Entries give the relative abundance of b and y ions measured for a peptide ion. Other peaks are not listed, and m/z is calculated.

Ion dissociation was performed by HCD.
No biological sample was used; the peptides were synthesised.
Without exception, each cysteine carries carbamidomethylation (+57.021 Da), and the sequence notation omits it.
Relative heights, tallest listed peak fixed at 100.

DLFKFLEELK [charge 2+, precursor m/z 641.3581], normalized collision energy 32
147.113 | 66 <y(1)> / 229.118 | 71 <b(2)> / 260.197 | 73 <y(2)> / 376.187 | 15 <b(3)> / 389.239 | 18 <y(3)> / 453.768 | 20 <y(7)^2+>
504.282 | 6 <b(4)> / 518.282 | 27 <y(4)> / 527.303 | 48 <y(8)^2+> / 583.845 | 18 <y(9)^2+> / 631.366 | 34 <y(5)> / 651.350 | 16 <b(5)>
764.434 | 9 <b(6)> / 778.435 | 100 <y(6)> / 893.477 | 9 <b(7)> / 906.529 | 53 <y(7)> / 1022.519 | 15 <b(8)> / 1053.598 | 33 <y(8)>
1135.603 | 4 <b(9)>

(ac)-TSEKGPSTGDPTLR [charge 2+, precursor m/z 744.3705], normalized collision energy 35
175.119 | 10 <y(1)> / 288.203 | 1 <y(2)> / 360.140 | 2 <b(3)> / 472.246 | 2 <y(9)^2+> / 486.303 | 100 <y(4)> / 545.257 | 8 <b(5)>
564.804 | 9 <y(11)^2+> / 601.330 | 1 <y(5)> / 658.352 | 4 <y(6)> / 672.841 | 1 <y(13)^2+> / 759.400 | 3 <y(7)> / 846.432 | 3 <y(8)>
943.484 | 22 <y(9)> / 1000.506 | 45 <y(10)> / 1002.437 | 5 <b(10)> / 1128.601 | 5 <y(11)>

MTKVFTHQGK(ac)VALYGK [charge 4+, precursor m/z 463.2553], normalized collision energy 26
147.113 | 12 <y(1)> / 184.102 | 1 <y(3)^2+> / 204.134 | 37 <y(2)> / 233.095 | 6 <b(2)> / 240.644 | 2 <y(4)^2+> / 276.163 | 3 <y(5)^2+>
361.190 | 4 <b(3)> / 367.198 | 78 <y(3)> / 400.878 | 18 <b(10)^3+> / 457.580 | 1 <b(12)^3+> / 460.259 | 4 <b(4)> / 480.282 | 72 <y(4)>
487.250 | 6 <b(8)^2+> / 515.761 | 7 <b(9)^2+> / 539.975 | 2 <y(14)^3+> / 551.319 | 63 <y(5)> / 571.819 | 2 <y(10)^2+> / 573.658 | 7 <y(15)^3+>
600.813 | 100 <b(10)^2+> / 622.343 | 1 <y(11)^2+> / 650.348 | 47 <b(11)^2+> / 685.866 | 15 <b(12)^2+> / 695.878 | 3 <y(12)^2+> / 745.412 | 7 <y(13)^2+>
845.434 | 4 <b(7)> / 973.492 | 1 <b(8)> / 1030.514 | 1 <b(9)>

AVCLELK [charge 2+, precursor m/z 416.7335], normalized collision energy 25
147.113 | 3 <y(1)> / 171.113 | 22 <b(2)> / 260.197 | 9 <y(2)> / 331.143 | 4 <b(3)> / 331.681 | 13 <y(5)^2+> / 381.215 | 8 <y(6)^2+>
389.239 | 4 <y(3)> / 502.324 | 13 <y(4)> / 662.354 | 100 <y(5)> / 761.423 | 5 <y(6)>

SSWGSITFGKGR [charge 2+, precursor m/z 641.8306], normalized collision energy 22
175.071 | 2 <b(2)> / 175.119 | 2 <y(1)> / 232.140 | 12 <y(2)> / 360.235 | 2 <y(3)> / 361.151 | 2 <b(3)> / 417.257 | 13 <y(4)>
418.172 | 7 <b(4)> / 433.248 | 6 <y(8)^2+> / 461.759 | 18 <y(9)^2+> / 505.204 | 5 <b(5)> / 554.799 | 100 <y(10)^2+> / 564.325 | 15 <y(5)>
598.315 | 14 <y(11)^2+> / 618.288 | 7 <b(6)> / 665.373 | 45 <y(6)> / 719.336 | 2 <b(7)> / 778.457 | 18 <y(7)> / 865.489 | 22 <y(8)>
922.510 | 49 <y(9)> / 1051.521 | 2 <b(10)> / 1108.590 | 7 <y(10)>

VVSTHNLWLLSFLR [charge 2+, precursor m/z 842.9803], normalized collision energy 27
175.119 | 22 <y(1)> / 199.144 | 22 <b(2)> / 522.303 | 44 <y(4)> / 524.283 | 33 <b(5)> / 635.388 | 22 <y(5)> / 638.326 | 33 <b(6)>
649.872 | 67 <y(10)^2+> / 700.396 | 33 <y(11)^2+> / 743.912 | 100 <y(12)^2+> / 748.472 | 44 <y(6)> / 751.410 | 33 <b(7)> / 793.446 | 33 <y(13)^2+>
934.551 | 67 <y(7)> / 937.489 | 11 <b(8)> / 1047.635 | 33 <y(8)> / 1050.573 | 11 <b(9)> / 1161.678 | 78 <y(9)> / 1163.657 | 22 <b(10)>
1298.737 | 33 <y(10)> / 1486.817 | 22 <y(12)>

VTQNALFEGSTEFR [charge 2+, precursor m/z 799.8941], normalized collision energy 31
175.119 | 9 <y(1)> / 201.123 | 7 <b(2)> / 322.187 | 15 <y(2)> / 329.182 | 2 <b(3)> / 443.225 | 3 <b(4)> / 451.230 | 4 <y(3)>
514.262 | 12 <b(5)> / 552.278 | 5 <y(4)> / 627.346 | 2 <b(6)> / 639.310 | 5 <y(5)> / 696.331 | 48 <y(6)> / 825.374 | 45 <y(7)>
972.442 | 100 <y(8)> / 1085.526 | 70 <y(9)> / 1156.563 | 31 <y(10)> / 1270.606 | 37 <y(11)> / 1398.665 | 7 <y(12)> / 1499.713 | 2 <y(13)>